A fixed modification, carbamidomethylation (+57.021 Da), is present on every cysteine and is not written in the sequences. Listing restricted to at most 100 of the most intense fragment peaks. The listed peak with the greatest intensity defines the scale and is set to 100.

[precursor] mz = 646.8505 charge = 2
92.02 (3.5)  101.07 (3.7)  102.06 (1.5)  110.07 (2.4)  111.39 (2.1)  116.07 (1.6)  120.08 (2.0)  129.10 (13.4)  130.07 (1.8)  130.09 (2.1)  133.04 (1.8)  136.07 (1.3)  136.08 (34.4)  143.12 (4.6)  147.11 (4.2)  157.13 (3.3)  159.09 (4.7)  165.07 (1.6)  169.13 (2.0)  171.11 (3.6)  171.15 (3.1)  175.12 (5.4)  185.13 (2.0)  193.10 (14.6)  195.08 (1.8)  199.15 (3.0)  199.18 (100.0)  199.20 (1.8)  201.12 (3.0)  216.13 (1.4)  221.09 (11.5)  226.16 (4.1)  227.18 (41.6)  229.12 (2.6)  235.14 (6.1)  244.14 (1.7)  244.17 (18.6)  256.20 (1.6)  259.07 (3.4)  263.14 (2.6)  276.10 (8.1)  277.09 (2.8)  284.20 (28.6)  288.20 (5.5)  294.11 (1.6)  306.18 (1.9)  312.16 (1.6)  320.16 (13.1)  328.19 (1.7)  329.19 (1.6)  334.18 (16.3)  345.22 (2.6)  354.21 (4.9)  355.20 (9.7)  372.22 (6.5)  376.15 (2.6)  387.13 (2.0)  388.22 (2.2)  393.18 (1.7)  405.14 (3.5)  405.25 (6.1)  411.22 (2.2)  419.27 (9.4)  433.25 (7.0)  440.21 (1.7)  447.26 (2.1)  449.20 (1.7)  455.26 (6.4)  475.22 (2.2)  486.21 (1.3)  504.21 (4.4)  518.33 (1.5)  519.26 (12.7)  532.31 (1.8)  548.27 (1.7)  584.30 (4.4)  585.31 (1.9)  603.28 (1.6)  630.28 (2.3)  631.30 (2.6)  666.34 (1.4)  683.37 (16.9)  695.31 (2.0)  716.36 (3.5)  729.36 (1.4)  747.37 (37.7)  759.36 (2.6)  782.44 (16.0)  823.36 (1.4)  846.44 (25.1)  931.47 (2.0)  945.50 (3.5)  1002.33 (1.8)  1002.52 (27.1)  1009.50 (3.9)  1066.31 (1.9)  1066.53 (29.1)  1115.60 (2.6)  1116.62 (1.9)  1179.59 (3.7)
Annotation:
147.11: y1 +K
244.17: y2 +P
372.22: y3 +Q
519.26: y4 +M[+15.9949]
747.37: y6 +VE
846.44: y7 +V
1009.50: y8 +Y
1066.53: y9 +G
227.18: b2 +IL
284.20: b3 +G
447.26: b4 +Y
129.10: y1-H2O
130.09: y1-NH3
226.16: y2-H2O
354.21: y3-H2O
355.20: y3-NH3
455.26: y4-CH4SO
584.30: y5-CH4SO
630.28: y5-H2O
683.37: y6-CH4SO
729.36: y6-H2O
782.44: y7-CH4SO
945.50: y8-CH4SO
1002.52: y9-CH4SO
199.18: a2
256.20: a3
143.12: internal LG-CO
171.11: internal LG
171.15: internal VV-CO
193.10: internal GY-CO
199.15: internal VV
201.12: internal VE-CO
221.09: internal GY
229.12: internal VE
235.14: internal YV-CO
259.07: internal EM[+15.9949]-H2O
263.14: internal YV
276.10: internal M[+15.9949]Q
277.09: internal EM[+15.9949]
320.16: internal GYV
328.19: internal VVE
334.18: internal LGY
376.15: internal VEM[+15.9949]
387.13: internal EM[+15.9949]Q-H2O
405.14: internal EM[+15.9949]Q
433.25: internal LGYV
475.22: internal VVEM[+15.9949]
504.21: internal VEM[+15.9949]Q
101.07: imm. Q
102.06: imm. E
136.08: imm. Y
Top candidate: ILGYVVEM[+15.9949]QPK
Match confidence: 0.99
Precursor error: +1.4 ppm; Explained intensity: 83%; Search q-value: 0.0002; Neutral mass: 1291.686 Da; Residues whose order the peaks leave open: V6-E7

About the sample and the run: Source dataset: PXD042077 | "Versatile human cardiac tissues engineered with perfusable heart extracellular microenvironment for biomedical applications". The material is from Sus scrofa domesticus. The sample: material: decellularized heart extracellular matrix hydrogel. The enzyme used for digestion was trypsin. Mass spectrometer: Q Exactive HF. Fragmentation method: HCD.